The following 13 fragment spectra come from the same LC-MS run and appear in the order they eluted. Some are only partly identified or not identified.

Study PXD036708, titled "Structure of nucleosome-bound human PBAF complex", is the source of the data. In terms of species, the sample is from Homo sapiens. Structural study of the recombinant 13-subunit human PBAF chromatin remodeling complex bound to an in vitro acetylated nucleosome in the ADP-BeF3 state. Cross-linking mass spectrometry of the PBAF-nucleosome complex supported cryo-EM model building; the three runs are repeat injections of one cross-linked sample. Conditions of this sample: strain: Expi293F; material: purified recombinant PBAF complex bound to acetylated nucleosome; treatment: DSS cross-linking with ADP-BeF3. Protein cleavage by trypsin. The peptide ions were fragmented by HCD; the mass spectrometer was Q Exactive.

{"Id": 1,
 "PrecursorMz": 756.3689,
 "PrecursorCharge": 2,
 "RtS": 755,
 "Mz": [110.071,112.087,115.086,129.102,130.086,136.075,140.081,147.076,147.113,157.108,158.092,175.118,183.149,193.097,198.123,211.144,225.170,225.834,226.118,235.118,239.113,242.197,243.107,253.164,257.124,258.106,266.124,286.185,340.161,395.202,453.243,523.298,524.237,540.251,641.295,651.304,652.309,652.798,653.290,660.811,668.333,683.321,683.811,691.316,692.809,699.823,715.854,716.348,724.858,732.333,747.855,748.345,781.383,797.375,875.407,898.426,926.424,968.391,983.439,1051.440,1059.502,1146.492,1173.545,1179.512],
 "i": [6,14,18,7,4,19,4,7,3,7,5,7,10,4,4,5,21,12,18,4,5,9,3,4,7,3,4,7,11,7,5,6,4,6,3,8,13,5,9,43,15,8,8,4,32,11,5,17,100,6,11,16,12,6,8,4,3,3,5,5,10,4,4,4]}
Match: IPQNPSPHTHQQQ [high, 95%]
Precursor error: -2.9 ppm
Order not fixed by the main ion series: P5-S6, P7-H8, H10-Q12
Matched peaks: imm. H = 110.07, y1+ = 147.08, a2+ = 183.15, b2+ = 211.14, y2-H2O+ = 257.12, y2-NH3+ = 258.11, b4+ = 453.24, y4+ = 540.25, y5+ = 641.30, y11++ = 651.30, y12-NH3++ = 691.32, y12++ = 699.82, precursor-NH3++ = 747.86, y7+ = 875.41, y9+ = 1059.50, y10+ = 1173.55

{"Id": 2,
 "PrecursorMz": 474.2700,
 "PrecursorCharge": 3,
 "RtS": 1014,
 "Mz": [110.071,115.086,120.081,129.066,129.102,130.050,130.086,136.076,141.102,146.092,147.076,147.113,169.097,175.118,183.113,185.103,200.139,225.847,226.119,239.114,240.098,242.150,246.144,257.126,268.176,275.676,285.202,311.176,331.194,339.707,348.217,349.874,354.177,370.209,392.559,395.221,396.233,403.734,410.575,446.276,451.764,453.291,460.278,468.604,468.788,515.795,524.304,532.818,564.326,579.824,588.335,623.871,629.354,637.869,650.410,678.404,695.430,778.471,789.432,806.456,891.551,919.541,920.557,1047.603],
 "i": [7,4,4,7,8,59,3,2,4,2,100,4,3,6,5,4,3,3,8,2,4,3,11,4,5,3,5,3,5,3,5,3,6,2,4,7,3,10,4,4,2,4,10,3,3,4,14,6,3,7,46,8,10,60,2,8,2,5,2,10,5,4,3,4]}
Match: KRPAPQQIQQVQ [very high, 99%]
Precursor error: -4.6 ppm
Order not fixed by the main ion series: K1-R2, P3-A4
Matched peaks: y1-H2O+ = 129.07, y1-NH3+ = 130.05, internal PA-CO = 141.10, y1+ = 147.08, internal PA = 169.10, internal PQ = 226.12, internal QI = 242.15, y2+ = 246.14, internal QQ = 257.13, b2-NH3+ = 268.18, b5++ = 275.68, b2+ = 285.20, b6-NH3++ = 331.19, b6++ = 339.71, internal PQQ = 354.18, internal QQI = 370.21, b7-NH3++ = 395.22, b7++ = 403.73, b8-NH3++ = 451.76, b4+ = 453.29, b8++ = 460.28, b9-NH3++ = 515.80, b9++ = 524.30, b10-NH3++ = 579.82, b10++ = 588.34, b11-NH3++ = 629.35, b11++ = 637.87, a6+ = 650.41, b6+ = 678.40, a7+ = 778.47, b7-NH3+ = 789.43, b7+ = 806.46, a8+ = 891.55, b8+ = 919.54, b9+ = 1047.60

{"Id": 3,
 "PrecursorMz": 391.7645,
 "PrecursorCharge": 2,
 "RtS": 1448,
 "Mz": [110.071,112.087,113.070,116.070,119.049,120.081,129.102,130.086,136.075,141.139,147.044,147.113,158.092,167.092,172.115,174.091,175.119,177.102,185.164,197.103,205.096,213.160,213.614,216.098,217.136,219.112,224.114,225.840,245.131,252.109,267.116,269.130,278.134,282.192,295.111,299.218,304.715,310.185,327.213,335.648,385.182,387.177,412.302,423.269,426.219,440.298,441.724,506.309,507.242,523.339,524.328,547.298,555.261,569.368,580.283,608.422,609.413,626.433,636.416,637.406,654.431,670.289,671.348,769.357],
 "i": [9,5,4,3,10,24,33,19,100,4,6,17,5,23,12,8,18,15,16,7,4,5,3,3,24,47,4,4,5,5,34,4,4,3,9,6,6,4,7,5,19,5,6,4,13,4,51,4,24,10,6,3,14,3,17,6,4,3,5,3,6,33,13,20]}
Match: RGILT[-18.0106]LK [low, 40%]
Matched peaks: imm. R-NH3 = 112.09, y1-H2O+ = 129.10, y1-NH3+ = 130.09, y1+ = 147.11, b2-NH3+ = 197.10, a3+ = 299.22, y6-H2O++ = 304.72, b3-NH3+ = 310.19, b3+ = 327.21, a4+ = 412.30, b4-NH3+ = 423.27, b4+ = 440.30, b5-NH3+ = 506.31, b5+ = 523.34, y6-H2O+ = 608.42, y6+ = 626.43, b6+ = 636.42

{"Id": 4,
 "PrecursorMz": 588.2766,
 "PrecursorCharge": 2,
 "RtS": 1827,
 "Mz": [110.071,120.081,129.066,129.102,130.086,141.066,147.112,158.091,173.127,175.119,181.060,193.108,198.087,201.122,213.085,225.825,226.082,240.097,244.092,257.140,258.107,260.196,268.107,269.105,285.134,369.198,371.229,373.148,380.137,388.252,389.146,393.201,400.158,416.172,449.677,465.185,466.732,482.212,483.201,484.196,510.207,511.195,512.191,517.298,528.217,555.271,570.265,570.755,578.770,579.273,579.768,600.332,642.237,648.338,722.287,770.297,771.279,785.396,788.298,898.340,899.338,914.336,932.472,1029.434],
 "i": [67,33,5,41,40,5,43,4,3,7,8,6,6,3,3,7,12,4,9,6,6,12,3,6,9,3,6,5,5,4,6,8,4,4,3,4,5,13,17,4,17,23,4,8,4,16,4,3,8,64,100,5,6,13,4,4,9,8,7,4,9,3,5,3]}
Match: QN[+0.9840]FHMEQLK [very high, 99%]
Precursor error: -4.6 ppm
Order not fixed by the main ion series: Q1-N2
Matched peaks: imm. H = 110.07, imm. F = 120.08, y1-H2O+ = 129.10, y1-NH3+ = 130.09, y1+ = 147.11, b2-H2O+ = 226.08, internal EQ-H2O = 240.10, b2+ = 244.09, internal FH-CO = 257.14, internal EQ = 258.11, y2+ = 260.20, internal HM = 269.11, internal FH = 285.13, y3-NH3+ = 371.23, b3-H2O+ = 373.15, y3+ = 388.25, internal MEQ = 389.15, y6++ = 393.20, internal N[+0.9840]FH = 400.16, internal FHM = 416.17, b7-H2O++ = 449.68, y7++ = 466.73, b4-H2O+ = 510.21, b4-NH3+ = 511.20, y4+ = 517.30, b4+ = 528.22, precursor-H2O++ = 579.27, precursor-NH3++ = 579.77, b5-NH3+ = 642.24, y5+ = 648.34, b6-H2O+ = 770.30, b6-NH3+ = 771.28, y6+ = 785.40, b6+ = 788.30, b7-H2O+ = 898.34, b7-NH3+ = 899.34, y7+ = 932.47, b8+ = 1029.43

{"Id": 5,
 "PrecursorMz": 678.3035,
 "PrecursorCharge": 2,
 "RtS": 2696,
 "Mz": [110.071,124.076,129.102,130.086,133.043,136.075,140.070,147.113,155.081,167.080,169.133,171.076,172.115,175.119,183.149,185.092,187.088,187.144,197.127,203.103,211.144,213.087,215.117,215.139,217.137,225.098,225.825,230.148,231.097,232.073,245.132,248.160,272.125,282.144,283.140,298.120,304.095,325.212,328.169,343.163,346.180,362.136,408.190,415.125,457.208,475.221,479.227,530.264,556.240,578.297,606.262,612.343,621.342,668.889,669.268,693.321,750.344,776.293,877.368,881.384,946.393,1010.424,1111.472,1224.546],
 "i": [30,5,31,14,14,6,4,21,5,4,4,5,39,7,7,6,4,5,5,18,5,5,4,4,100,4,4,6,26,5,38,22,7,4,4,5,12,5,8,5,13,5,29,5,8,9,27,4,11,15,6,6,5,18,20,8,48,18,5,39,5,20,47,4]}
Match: MLTEMGDVAC[+57.0215]TK [very high, 99%]
Precursor error: -0.5 ppm
Order not fixed by the main ion series: none
Matched peaks: y1-H2O+ = 129.10, y1-NH3+ = 130.09, imm. C(cam) = 133.04, y1+ = 147.11, internal LT-CO = 187.14, internal LT-H2O = 197.13, internal TE-CO = 203.10, internal TE-H2O = 213.09, internal LT = 215.14, a2+ = 217.14, y2-H2O+ = 230.15, internal TE = 231.10, internal AC[+57.0215] = 232.07, b2+ = 245.13, y2+ = 248.16, internal GDV = 272.13, internal MGD = 304.10, b3-H2O+ = 328.17, internal GDVA = 343.16, b3+ = 346.18, internal TEM = 362.14, y3+ = 408.19, b4-H2O+ = 457.21, b4+ = 475.22, y4+ = 479.23, y10++ = 556.24, y5+ = 578.30, b5+ = 606.26, y6+ = 693.32, y7+ = 750.34, y8+ = 881.38, y9+ = 1010.42, y10+ = 1111.47, y11+ = 1224.55

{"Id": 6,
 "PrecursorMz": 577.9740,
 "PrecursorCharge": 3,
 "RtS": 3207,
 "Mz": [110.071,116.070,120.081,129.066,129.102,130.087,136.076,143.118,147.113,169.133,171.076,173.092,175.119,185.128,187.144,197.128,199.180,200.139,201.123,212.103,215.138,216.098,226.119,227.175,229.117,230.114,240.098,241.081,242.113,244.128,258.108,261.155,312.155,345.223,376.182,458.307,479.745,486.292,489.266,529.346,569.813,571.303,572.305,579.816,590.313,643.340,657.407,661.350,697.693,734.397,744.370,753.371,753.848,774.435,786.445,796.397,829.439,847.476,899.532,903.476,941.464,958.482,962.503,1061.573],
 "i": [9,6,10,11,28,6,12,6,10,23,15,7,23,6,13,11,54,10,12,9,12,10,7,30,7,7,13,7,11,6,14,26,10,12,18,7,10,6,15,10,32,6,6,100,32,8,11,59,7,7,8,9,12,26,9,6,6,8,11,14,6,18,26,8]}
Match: LLSTASQQEIATLDNK [very high, 99%]
Precursor error: -2.8 ppm
Order not fixed by the main ion series: S3-A5, S6-Q8
Matched peaks: y1-H2O+ = 129.10, y1-NH3+ = 130.09, y1+ = 147.11, a2+ = 199.18, b2+ = 227.18, y2-NH3+ = 244.13, y2+ = 261.16, y3+ = 376.18, b5+ = 486.29, y4+ = 489.27, precursor-NH3+++ = 572.31, y5+ = 590.31, y6-H2O+ = 643.34, y6+ = 661.35, y14-H2O++ = 744.37, y14++ = 753.37, y7+ = 774.44, b8+ = 829.44, y8+ = 903.48, b9-NH3+ = 941.46, b9+ = 958.48

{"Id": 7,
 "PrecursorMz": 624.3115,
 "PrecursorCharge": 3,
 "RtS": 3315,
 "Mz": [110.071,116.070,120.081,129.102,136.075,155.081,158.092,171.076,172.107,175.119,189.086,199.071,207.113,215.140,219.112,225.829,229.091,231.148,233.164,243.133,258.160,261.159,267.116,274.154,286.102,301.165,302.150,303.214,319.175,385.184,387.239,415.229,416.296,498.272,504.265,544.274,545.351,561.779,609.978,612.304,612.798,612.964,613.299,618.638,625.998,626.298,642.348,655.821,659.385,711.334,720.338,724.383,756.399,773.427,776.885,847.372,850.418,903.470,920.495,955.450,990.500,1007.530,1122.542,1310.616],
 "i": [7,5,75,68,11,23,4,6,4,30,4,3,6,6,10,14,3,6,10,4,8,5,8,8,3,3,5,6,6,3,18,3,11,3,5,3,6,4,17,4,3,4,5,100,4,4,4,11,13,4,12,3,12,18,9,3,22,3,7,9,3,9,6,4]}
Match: [+43.0058]-KFLESTDSFNNELKR [high, 90%]
Precursor error: -5.0 ppm
Order not fixed by the main ion series: none
Matched peaks: imm. F = 120.08, y1-NH3+ = 158.09, internal ST-H2O = 171.08, b1+ = 172.11, y1+ = 175.12, internal ST = 189.09, internal LE-CO = 215.14, internal FL-CO = 233.16, internal LE = 243.13, internal FL = 261.16, b2-H2O+ = 301.17, b2-NH3+ = 302.15, y2+ = 303.21, b2+ = 319.18, b3-NH3+ = 415.23, y3+ = 416.30, y8++ = 504.27, b4-NH3+ = 544.27, y4+ = 545.35, y9++ = 561.78, y10++ = 612.30, precursor-NH3+++ = 618.64, y5-NH3+ = 642.35, y11++ = 655.82, y5+ = 659.39, y12-H2O++ = 711.33, y12++ = 720.34, y6-NH3+ = 756.40, y6+ = 773.43, y13++ = 776.89, b7-NH3+ = 847.37, y14++ = 850.42, y7-NH3+ = 903.47, y7+ = 920.50, y8-NH3+ = 990.50, y8+ = 1007.53, y9+ = 1122.54, y11+ = 1310.62

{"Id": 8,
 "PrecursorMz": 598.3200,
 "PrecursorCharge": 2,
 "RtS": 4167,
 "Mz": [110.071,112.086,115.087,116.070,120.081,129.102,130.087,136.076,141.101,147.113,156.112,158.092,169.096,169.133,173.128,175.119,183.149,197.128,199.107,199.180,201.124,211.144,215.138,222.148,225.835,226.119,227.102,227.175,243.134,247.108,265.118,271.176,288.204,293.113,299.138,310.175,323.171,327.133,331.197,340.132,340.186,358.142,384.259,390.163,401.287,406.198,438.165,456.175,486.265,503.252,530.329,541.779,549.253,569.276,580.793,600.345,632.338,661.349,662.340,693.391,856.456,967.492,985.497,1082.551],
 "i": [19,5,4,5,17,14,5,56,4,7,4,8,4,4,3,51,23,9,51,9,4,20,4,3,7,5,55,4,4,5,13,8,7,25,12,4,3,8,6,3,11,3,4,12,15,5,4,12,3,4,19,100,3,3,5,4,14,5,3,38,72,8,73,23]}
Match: LPEYYELIR [very high, 99%]
Precursor error: -2.5 ppm
Order not fixed by the main ion series: none
Matched peaks: imm. R-NH3 = 112.09, imm. Y = 136.08, y1-NH3+ = 158.09, y1+ = 175.12, a2+ = 183.15, internal PE-CO = 199.11, internal LI-CO = 199.18, b2+ = 211.14, internal EL-CO = 215.14, internal PE = 227.10, internal LI = 227.18, internal EL = 243.13, internal EY-CO = 265.12, y2-NH3+ = 271.18, y2+ = 288.20, internal EY = 293.11, internal YY-CO = 299.14, internal YY = 327.13, b3+ = 340.19, y3-NH3+ = 384.26, internal PEY = 390.16, y3+ = 401.29, internal YEL = 406.20, internal EYY-H2O = 438.17, internal EYY = 456.18, b4+ = 503.25, y4+ = 530.33, y8++ = 541.78, y5+ = 693.39, y6+ = 856.46, y7-H2O+ = 967.49, y7+ = 985.50, y8+ = 1082.55

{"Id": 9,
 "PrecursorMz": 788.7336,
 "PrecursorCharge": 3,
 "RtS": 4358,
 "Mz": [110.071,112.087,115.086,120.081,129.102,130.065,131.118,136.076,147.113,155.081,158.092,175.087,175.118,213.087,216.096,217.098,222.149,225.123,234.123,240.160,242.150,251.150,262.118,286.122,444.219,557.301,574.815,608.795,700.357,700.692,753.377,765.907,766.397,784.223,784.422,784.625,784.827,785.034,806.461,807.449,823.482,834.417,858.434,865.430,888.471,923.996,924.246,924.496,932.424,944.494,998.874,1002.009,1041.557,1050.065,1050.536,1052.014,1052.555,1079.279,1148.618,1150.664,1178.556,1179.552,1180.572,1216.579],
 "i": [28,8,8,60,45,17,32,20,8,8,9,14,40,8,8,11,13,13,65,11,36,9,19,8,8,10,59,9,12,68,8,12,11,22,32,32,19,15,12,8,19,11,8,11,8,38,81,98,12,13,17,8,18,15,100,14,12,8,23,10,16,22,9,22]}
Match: IHPSGSGPTPPGMPPMPGNILGPR [low, 60%]
Matched peaks: imm. H = 110.07, imm. R-NH3 = 112.09, y1-NH3+ = 158.09, y1+ = 175.12, b2+ = 251.15, y11++ = 574.82, b13++ = 608.80, y15++ = 765.91, y8-NH3+ = 806.46, y8+ = 823.48, b9+ = 834.42, y11+ = 1148.62, b13+ = 1216.58

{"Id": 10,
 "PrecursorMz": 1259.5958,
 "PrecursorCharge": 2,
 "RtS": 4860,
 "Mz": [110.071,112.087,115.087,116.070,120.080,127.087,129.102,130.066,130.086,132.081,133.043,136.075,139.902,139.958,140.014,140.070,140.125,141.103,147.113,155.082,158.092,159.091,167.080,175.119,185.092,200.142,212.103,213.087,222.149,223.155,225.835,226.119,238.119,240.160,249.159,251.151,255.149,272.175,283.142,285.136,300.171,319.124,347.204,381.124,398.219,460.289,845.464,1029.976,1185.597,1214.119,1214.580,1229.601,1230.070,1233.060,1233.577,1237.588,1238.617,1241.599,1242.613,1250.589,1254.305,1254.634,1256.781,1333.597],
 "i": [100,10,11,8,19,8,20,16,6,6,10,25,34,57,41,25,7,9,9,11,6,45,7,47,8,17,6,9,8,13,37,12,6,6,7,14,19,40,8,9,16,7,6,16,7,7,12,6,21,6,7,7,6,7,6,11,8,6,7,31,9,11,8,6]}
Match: WLYGC[+57.0215]WFYRPNETFHLATR isolated at M+1 [moderate, 80%]
Matched peaks: imm. H = 110.07, imm. R-NH3 = 112.09, imm. F = 120.08, imm. C(cam) = 133.04, imm. Y = 136.08, y1-NH3+ = 158.09, imm. W = 159.09, y1+ = 175.12, a2+ = 272.18, b2+ = 300.17, y3+ = 347.20, internal YGC[+57.0215] = 381.12, internal FHL = 398.22, y4+ = 460.29, y7+ = 845.46, y10+ = 1185.60, precursor-NH3++ = 1250.59

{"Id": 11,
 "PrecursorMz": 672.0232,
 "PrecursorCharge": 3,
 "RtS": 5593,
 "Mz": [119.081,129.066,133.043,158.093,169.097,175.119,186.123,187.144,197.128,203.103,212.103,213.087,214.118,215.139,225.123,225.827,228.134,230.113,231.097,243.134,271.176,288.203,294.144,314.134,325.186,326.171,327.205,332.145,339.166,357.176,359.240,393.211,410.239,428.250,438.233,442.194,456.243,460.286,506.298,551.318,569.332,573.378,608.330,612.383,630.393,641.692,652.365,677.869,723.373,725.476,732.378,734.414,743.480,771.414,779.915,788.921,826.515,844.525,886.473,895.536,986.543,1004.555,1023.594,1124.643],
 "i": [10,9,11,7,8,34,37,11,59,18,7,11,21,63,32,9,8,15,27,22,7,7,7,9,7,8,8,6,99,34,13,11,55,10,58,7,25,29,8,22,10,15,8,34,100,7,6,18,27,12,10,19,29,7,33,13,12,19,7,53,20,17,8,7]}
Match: no reliable match

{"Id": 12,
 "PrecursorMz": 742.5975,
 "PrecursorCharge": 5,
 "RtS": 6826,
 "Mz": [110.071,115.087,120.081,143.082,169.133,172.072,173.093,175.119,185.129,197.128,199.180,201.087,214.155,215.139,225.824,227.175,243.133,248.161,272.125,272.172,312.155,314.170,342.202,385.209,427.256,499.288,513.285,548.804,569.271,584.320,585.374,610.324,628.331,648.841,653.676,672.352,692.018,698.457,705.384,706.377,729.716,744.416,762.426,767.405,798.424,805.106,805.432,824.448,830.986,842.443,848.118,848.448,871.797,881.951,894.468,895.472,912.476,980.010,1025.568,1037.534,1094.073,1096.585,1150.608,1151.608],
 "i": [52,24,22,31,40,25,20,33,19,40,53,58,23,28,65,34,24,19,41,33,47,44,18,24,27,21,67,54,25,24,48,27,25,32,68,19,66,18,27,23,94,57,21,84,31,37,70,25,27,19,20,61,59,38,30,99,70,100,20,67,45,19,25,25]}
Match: QLGLDTLGNIAAELLLDPVDFK[+57.0215]TTHLMFHTVTK [very low, 10%] or QLGLDTLGNIAAELLLDPVDFKTTH[+57.0215]LMFHTVTK [very low, 10%] or QLGLDTLGNIAAELLLDPVDFKTTHLMFH[+57.0215]TVTK [very low, 5%] or QLGLDTLGNIAAELLLDPVDFKTTHLM[+57.0215]FHTVTK [very low, 5%]
Matched peaks for the first candidate: imm. H = 110.07, internal AA-CO = 115.09, imm. F = 120.08, internal AA = 143.08, internal PV-CO = 169.13, internal GN = 172.07, internal AE-CO = 173.09, internal IA = 185.13, internal PV = 197.13, internal LL-CO = 199.18, internal AE = 201.09, a2+ = 214.16, internal TL = 215.14, internal LL = 227.18, internal EL = 243.13, y2+ = 248.16, internal AAE = 272.13, internal DPV = 312.16, internal AEL = 314.17, internal LLD = 342.20, internal IAAE = 385.21, internal AELL = 427.26, b6-H2O+ = 610.32, b6+ = 628.33, y16+++ = 653.68, y17+++ = 692.02, y18+++ = 729.72, y19+++ = 767.41, b8+ = 798.42, y20+++ = 805.11, y13++ = 824.45, y21+++ = 848.12, y22+++ = 871.80, y14++ = 881.95, b9-H2O+ = 894.47, y23+++ = 895.47, b9+ = 912.48, y16++ = 980.01, b10+ = 1025.57, y17++ = 1037.53, y18++ = 1094.07, b11+ = 1096.59, y19++ = 1150.61

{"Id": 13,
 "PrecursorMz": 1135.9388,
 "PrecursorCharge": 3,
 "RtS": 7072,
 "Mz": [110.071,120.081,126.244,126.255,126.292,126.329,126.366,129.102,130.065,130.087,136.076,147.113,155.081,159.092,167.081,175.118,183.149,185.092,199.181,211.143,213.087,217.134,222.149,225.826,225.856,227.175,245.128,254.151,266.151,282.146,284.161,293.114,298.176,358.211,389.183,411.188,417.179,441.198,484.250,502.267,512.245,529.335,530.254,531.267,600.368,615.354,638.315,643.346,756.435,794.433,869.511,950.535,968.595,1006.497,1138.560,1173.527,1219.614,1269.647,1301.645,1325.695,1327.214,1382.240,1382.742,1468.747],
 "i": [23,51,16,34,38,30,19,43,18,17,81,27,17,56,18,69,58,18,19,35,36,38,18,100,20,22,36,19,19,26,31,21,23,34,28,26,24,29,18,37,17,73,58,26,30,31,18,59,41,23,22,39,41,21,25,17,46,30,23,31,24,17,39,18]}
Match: IN[+0.9840]GPFLIIVPLSTLSNWAYEFDKWAPSVVK [high, 85%]
Precursor error: -3.4 ppm
Order not fixed by the main ion series: I1-F5, P10-A18, Y19-W24, P26-V29
Matched peaks: imm. F = 120.08, y1-H2O+ = 129.10, y1-NH3+ = 130.09, imm. Y = 136.08, y1+ = 147.11, imm. W = 159.09, internal PSV-H2O = 266.15, internal PSV = 284.16, internal PLS = 298.18, internal PFL = 358.21, internal N[+0.9840]GPF = 417.18, a5+ = 502.27, b5-H2O+ = 512.25, y5+ = 529.34, b5+ = 530.25, y6+ = 600.37, a6+ = 615.35, b6+ = 643.35, b7+ = 756.44, b8+ = 869.51, b9+ = 968.60, y21++ = 1219.61, y23++ = 1325.70, y24++ = 1382.24, y24++ 13C = 1382.74, y12+ = 1468.75